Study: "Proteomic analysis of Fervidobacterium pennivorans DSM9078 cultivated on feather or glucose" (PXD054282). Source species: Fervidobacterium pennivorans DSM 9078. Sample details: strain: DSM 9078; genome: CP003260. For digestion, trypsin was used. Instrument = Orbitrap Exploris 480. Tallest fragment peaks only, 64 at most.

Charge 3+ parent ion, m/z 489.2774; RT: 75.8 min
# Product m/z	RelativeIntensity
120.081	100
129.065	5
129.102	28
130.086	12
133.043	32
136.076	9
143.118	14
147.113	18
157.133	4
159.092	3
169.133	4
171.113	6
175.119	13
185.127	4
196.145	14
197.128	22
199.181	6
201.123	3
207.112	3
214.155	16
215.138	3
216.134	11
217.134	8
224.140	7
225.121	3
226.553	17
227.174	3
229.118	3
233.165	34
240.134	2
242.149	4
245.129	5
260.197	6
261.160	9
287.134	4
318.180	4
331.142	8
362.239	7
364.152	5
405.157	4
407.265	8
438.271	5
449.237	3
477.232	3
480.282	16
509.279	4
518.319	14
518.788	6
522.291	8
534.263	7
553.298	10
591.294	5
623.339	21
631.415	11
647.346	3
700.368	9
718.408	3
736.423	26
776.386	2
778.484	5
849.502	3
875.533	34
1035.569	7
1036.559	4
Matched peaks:
F immonium	120.081
a(2)	233.165
y(8)	875.533
C(cam) immonium	133.043
y(1)-H2O	129.102
y(1)	147.113
y(1)-NH3	130.086
y(6)	631.415
b(2)	261.160
int GIC[Carbamidomethyl]	331.142
y(3)	362.239
y(9)	1035.569
b(5)	591.294
y(7)	778.484
y(8)++	438.271
b(3)	318.180
int C[Carbamidomethyl]PF	405.157
y(9)-H2O++	509.279
Assignment: FLGIC[Carbamidomethyl]PFLGVSKK [very high, 99%]
Calculated mass: 1464.8163 Da
Bond coverage: 8 of 12
Measured neutral mass: 1464.810 Da